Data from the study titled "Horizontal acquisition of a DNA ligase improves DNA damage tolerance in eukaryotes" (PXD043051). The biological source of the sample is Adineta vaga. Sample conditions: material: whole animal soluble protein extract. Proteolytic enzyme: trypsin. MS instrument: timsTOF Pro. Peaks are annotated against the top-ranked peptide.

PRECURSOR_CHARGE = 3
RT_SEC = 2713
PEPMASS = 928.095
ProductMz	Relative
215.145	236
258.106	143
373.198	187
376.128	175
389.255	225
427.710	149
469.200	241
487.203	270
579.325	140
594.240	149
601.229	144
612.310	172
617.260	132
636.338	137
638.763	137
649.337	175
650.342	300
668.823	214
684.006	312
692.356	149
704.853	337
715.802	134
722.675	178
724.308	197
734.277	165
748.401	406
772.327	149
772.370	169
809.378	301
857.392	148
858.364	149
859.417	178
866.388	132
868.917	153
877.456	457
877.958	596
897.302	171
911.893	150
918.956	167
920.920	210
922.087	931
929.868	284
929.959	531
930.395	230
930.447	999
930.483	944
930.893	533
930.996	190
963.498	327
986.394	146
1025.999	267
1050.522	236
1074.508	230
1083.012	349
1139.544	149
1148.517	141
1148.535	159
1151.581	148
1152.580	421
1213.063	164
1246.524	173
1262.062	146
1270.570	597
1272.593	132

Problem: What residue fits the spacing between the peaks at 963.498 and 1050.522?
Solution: Gap: 87.024 | Match: serine (S) | Residue mass: 87.032

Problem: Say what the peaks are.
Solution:
389.26	y3
649.34	y5
748.40	y6
963.50	y8
1050.52	y9
1151.58	y10
668.82	y13 2+
1083.01	y20 2+
1148.54	y21 2+
1213.06	y22 2+
1270.57	y23 2+
487.20	b4
1246.52	b10
1074.51	y20-NH3 2+
1139.54	y21-H2O 2+
1262.06	y23-NH3 2+
469.20	b4-H2O
986.39	b8-H2O
772.33	b14-NH3 2+
858.36	b16-NH3 2+
922.09	precursor-H2O 3+

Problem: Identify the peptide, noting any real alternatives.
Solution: ELDEMN(+0.98)DRLEEAGGATSSQVEMNKK
Confidence in the match: high, 85%

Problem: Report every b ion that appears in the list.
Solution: b4 and b10.

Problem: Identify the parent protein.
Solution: Myosin heavy chain (OKA104_LOCUS8547, A0A818QCJ7, Adineta steineri), residues 1146 to 1170; number of other genes with the same peptide: 13.